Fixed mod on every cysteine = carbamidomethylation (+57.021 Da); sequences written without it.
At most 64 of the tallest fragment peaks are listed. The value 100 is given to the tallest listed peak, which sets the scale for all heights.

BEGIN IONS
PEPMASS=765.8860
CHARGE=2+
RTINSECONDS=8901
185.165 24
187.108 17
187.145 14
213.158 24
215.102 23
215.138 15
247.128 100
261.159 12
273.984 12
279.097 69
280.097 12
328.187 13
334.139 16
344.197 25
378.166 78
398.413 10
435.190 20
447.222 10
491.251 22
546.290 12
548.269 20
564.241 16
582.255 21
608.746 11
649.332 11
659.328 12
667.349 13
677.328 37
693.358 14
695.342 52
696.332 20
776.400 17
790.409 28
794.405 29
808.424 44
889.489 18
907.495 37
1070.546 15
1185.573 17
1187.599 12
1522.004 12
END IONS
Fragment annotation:
* 247.128 = y2
* 215.138 = b2
* 548.269 = b5
* 695.342 = b6
* 808.424 = b7
* 907.495 = b8
* 1070.546 = b9
* 1185.573 = b10
* 328.187 = y3-H2O
* 344.197 = b3-H2O
* 677.328 = b6-H2O
* 790.409 = b7-H2O
* 889.489 = b8-H2O
* 187.145 = a2
* 185.165 = int(LV-CO)
* 187.108 = int(DV-CO)
* 213.158 = int(LV)
* 215.102 = int(DV)
* 261.159 = int(FL)
* 279.097 = int(YD)
* 334.139 = int(FAD)
* 378.166 = int(VYD)
* 447.222 = int(ADFL)
* 491.251 = int(LVYD)
Hits:
#1 ITFADFLVYDVLD, 0.99
Formula: C74H107N13O22 | Precursor error: -5.2 ppm | Matched intensity: 74% | Cleavages seen: 8 of 12 | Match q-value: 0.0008 | Measured neutral mass: 1529.757 Da | Residues the ladder does not order: I1-T2, F3-D5, L12-D13

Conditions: Sample from Cricetulus griseus. Sample conditions: strain: CHO-K1 (monoclonal antibody producing); material: cells; medium: SFM-II; treatment: temperature shift to 31 °C. Digestion of the proteins employed trypsin. Acquired on Orbitrap Eclipse with HCD.